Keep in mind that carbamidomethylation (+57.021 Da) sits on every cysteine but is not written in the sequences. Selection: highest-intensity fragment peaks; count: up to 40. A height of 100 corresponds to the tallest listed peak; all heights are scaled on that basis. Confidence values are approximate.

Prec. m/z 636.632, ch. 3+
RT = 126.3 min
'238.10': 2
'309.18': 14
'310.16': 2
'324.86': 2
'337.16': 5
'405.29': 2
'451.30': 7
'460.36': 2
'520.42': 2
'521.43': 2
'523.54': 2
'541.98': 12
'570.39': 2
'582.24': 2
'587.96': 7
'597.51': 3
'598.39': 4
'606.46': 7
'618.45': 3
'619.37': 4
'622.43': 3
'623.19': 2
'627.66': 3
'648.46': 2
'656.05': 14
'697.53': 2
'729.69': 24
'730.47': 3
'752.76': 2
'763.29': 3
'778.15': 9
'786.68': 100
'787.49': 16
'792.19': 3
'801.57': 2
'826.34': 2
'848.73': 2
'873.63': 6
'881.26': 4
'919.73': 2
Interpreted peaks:
ion	m/z
y13^2	786.68
y12^2	729.69
y11^2	656.05
a2	309.18
y9^2	541.98
y10^2	606.46
b3	451.30
b2	337.16
b4	598.39
y6	763.29
y3	405.29
b6	826.34
y8^2	460.36
y5	648.46
Top hit: [+26.0157]-FYNFVEYGVDKDTER
Confidence: likely
Observed mass: 1906.874 Da

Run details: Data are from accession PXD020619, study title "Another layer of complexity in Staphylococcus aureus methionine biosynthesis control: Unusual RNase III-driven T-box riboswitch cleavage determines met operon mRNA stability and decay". Source species: Staphylococcus aureus subsp. aureus str. Newman. The proteins underwent trypsin digestion. These are CID spectra. Fragment m/z values are accurate only to about 0.5.